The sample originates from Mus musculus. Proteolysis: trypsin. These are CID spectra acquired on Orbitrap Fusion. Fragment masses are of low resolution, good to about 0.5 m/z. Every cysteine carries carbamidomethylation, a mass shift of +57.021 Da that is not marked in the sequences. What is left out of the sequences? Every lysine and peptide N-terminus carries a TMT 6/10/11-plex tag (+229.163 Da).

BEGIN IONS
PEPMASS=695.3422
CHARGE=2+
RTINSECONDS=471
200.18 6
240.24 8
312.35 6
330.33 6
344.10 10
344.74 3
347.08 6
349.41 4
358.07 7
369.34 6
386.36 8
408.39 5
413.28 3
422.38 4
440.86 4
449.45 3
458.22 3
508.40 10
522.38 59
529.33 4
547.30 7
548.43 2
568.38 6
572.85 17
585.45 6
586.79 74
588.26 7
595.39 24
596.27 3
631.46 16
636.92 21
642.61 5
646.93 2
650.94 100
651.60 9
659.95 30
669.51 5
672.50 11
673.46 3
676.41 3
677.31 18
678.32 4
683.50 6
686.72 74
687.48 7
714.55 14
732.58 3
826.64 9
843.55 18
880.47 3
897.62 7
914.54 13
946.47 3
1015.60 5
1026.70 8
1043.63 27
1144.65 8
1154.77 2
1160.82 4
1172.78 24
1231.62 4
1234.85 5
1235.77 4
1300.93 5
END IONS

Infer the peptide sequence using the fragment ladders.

From precursor m/z 695.3422 and charge 2+, the neutral mass comes to 1388.670 Da.

b series (read from the N-terminus; start 1.007, a proton):
b1 386.36: +385.35 = R with the terminal +229.16
b3 585.45: +199.09 = a gap consistent with A + Q
b4 714.55: +129.10 = E
b5 843.55: +129.00 = E
b6 914.54: +70.99 = A
b7 1043.63: +129.09 = E
b8 1172.78: +129.15 = E
What is left from the last b ion to MH+ less water: 198.89 = a gap consistent with A + Q

Result: R[gap 199.09]EEAEE[gap 198.89], incomplete where a mass is shown.

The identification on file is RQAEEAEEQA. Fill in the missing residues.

199.09 = QA (calculated 199.096)
198.89 = QA (calculated 199.096)
Its calculated mass is 1388.673 Da, and the precursor gives 1388.670.

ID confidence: 99%
What each peak is: 547.30 -> y5; 676.41 -> y6; 386.36 -> b1; 585.45 -> b3; 714.55 -> b4; 843.55 -> b5; 914.54 -> b6; 1043.63 -> b7; 522.38 -> b7(2+); 1172.78 -> b8; 586.79 -> b8(2+); 650.94 -> b9(2+); 200.18 -> y2-18; 529.33 -> y5-18; 568.38 -> b3-17; 826.64 -> b5-17; 897.62 -> b6-17; 1026.70 -> b7-17; 1154.77 -> b8-18; 1015.60 -> a7; 1144.65 -> a8; 686.72 -> prec-18(2+); 548.43 -> y5 13C